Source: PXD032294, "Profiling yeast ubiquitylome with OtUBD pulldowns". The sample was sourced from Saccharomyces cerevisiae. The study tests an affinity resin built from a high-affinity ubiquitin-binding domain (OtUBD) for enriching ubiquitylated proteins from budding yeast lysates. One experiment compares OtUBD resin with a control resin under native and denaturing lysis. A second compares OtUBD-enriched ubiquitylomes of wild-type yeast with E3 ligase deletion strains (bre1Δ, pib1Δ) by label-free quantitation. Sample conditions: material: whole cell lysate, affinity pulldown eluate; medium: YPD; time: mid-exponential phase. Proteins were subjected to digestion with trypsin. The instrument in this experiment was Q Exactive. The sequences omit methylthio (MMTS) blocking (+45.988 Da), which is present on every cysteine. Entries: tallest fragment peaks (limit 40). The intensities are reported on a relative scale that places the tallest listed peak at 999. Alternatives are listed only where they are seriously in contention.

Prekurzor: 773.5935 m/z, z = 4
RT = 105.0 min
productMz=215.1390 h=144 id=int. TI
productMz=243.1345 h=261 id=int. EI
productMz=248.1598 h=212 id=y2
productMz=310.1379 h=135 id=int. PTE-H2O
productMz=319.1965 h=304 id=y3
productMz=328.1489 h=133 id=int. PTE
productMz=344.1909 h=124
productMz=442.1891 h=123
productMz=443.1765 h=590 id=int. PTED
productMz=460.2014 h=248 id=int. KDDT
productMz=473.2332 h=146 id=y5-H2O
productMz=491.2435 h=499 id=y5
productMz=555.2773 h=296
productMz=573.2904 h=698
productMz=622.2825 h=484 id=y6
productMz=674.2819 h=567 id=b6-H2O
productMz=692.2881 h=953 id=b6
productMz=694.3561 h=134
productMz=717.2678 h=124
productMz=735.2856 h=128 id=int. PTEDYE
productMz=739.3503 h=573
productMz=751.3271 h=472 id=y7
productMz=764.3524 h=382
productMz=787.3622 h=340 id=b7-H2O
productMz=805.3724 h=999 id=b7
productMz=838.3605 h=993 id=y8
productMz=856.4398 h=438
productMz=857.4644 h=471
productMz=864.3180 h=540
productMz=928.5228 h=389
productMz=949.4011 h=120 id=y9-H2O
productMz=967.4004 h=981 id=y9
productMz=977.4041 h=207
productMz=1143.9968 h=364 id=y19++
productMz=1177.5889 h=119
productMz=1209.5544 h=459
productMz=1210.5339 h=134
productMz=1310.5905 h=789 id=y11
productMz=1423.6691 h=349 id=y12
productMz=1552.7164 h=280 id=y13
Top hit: TMKDDTIPTEDYEEITK[Glutaryl]ESEMGDATK
Estimated confidence: strong, 85%
Close rivals: none
Mods: glutarylation on K17; Precursor error: +0.9 ppm; Explained intensity: 67%; Backbone bonds with an ion: 12 of 25; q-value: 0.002; From protein: Uridine permease (FUI1, P38196); Position in protein: 14-39; Neutral mass: 3090.345 Da